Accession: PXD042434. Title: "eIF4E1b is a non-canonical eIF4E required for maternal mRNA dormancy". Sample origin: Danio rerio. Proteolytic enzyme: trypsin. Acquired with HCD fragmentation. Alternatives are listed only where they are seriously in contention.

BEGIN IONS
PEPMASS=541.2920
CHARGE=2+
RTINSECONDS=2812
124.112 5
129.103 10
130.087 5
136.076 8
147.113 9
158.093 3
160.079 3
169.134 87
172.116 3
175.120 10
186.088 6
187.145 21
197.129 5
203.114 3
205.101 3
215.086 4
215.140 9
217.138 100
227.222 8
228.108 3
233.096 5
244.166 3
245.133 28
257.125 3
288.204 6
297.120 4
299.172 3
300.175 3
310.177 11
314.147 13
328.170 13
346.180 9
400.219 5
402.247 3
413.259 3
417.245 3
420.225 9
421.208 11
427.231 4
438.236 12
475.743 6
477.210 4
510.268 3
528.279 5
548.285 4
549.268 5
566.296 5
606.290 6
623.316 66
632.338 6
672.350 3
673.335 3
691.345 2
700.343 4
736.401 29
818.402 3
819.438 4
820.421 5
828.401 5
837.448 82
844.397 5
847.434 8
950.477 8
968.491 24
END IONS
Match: IMTIGQQYK
Match confidence: 0.99
Elemental formula: C48H80N12O14S
Precursor error: +5.2 ppm
Matched intensity: 74%
From protein: Eukaryotic translation initiation factor 4E family member 1c isoform X1 (eif4e1c, A0AC58H109)
Protein's organism: Danio rerio
Termini: one end was not made by the enzyme
Residues whose order the peaks leave open: none
Assignments: [(129.103, "y(1)-18"), (130.087, "y(1)-17"), (136.076, "immonium Y"), (147.113, "y(1)"), (158.093, "int. GQ-28"), (186.088, "int. GQ"), (187.145, "int. TI-28"), (197.129, "int. TI-18"), (205.101, "int. MT-28"), (215.086, "int. MT-18"), (215.140, "int. TI"), (217.138, "a(2)"), (233.096, "int. MT"), (245.133, "b(2)"), (257.125, "int. QQ"), (299.172, "int. IGQ"), (310.177, "y(2)"), (314.147, "int. GQQ"), (328.170, "b(3)-18"), (346.180, "b(3)"), (400.219, "int. TIGQ"), (420.225, "y(3)-18"), (421.208, "y(3)-17"), (427.231, "int. IGQQ"), (438.236, "y(3)"), (475.743, "y(8)-18^2+"), (477.210, "int. GQQY"), (548.285, "y(4)-18"), (549.268, "y(4)-17"), (566.296, "y(4)"), (606.290, "y(5)-17"), (623.316, "y(5)"), (736.401, "y(6)"), (819.438, "y(7)-18"), (820.421, "y(7)-17"), (837.448, "y(7)"), (950.477, "y(8)-18"), (968.491, "y(8)")]